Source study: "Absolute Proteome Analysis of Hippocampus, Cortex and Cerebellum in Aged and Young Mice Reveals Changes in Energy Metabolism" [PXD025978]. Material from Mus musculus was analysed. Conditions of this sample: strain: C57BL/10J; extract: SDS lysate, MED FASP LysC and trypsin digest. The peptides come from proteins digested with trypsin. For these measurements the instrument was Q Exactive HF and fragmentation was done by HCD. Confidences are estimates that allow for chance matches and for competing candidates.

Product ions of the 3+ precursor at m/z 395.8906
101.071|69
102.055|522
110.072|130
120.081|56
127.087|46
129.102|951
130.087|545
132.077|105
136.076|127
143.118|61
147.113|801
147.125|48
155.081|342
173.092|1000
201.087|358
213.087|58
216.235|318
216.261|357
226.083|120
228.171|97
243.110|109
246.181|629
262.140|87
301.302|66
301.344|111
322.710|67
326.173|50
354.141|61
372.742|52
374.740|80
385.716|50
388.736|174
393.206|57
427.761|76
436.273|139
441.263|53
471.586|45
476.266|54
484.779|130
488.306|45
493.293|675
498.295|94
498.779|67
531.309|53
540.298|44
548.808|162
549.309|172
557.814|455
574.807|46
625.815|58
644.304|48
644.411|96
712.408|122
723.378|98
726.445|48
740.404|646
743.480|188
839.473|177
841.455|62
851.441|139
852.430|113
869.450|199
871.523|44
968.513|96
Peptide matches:
- AENQVRLEVK 99%
Theoretical neutral mass: 1184.6513 Da; Explained intensity: 61%; Bond coverage: 8 of 9; Protein match: Neurofascin (Nfasc, Q810U3); Organism: Mus musculus; Measured neutral mass: 1184.650 Da; Order taken from the database: L7-E8
Assignments: a2+ = 173.092, y1-H2O+ = 129.102, y1+ = 147.113, y8++ = 493.293, y2+ = 246.181, y1-NH3+ = 130.087, imm(E) = 102.055, y9++ = 557.814, b2+ = 201.087, y6+ = 743.480, y9-NH3++ = 549.309, y9-H2O++ = 548.808, y7++ = 436.273, y8-NH3++ = 484.779, internal NQ = 243.110, y2-H2O+ = 228.171, y5+ = 644.411, y7-NH3++ = 427.761, imm(Q) = 101.071, y5++ = 322.710, y6-NH3+ = 726.445, y4+ = 488.306, y7+ = 871.523